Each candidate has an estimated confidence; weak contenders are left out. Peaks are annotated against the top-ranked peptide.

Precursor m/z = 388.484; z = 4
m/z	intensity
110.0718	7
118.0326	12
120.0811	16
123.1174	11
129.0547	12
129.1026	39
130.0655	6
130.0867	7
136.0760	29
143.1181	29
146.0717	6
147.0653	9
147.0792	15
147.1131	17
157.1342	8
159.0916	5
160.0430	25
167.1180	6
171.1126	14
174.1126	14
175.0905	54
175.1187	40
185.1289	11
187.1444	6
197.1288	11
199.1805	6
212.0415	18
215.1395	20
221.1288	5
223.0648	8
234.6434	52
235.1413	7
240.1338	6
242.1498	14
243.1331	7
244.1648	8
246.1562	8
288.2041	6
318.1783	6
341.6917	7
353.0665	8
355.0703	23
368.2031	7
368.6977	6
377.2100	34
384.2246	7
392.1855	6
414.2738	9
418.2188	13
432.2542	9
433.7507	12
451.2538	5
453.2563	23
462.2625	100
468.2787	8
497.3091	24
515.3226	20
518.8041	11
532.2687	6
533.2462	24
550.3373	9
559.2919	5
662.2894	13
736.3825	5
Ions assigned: 175.1187 [y1] | 468.2787 [y3] | 234.6434 [y3^2+] | 341.6917 [y5^2+] | 377.2100 [y6^2+] | 433.7507 [y7^2+] | 462.2625 [y8^2+] | 518.8041 [y9^2+] | 414.2738 [b4] | 515.3226 [b5] | 451.2538 [y3-NH3] | 736.3825 [y6-NH3] | 368.2031 [y6-H2O^2+] | 368.6977 [y6-NH3^2+] | 453.2563 [y8-H2O^2+] | 497.3091 [b5-H2O] | 384.2246 [prec-NH3^4+] | 242.1498 [GIA internal] | 110.0718 [Imm-H]
First choice: KTALTIGIAVDHRR (0.99)
Modified residues: none
Theoretical neutral mass: 1549.9053 Da
Intensity explained: 40%
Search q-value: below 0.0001
Precursor neutral mass: 1549.907 Da
Stretches of unproven order: K1-L4, V10-D11, H12-R13

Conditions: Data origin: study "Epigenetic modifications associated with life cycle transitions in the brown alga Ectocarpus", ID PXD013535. Sampled organism(s): Ectocarpus siliculosus. Sample conditions: strain: Ec32; material: histones from isolated nuclei; extract: acid-extracted histones, SDS-PAGE gel band, protease digest. Cleaved with trypsin. Acquisition details: instrument Q Exactive HF-X, fragmentation HCD.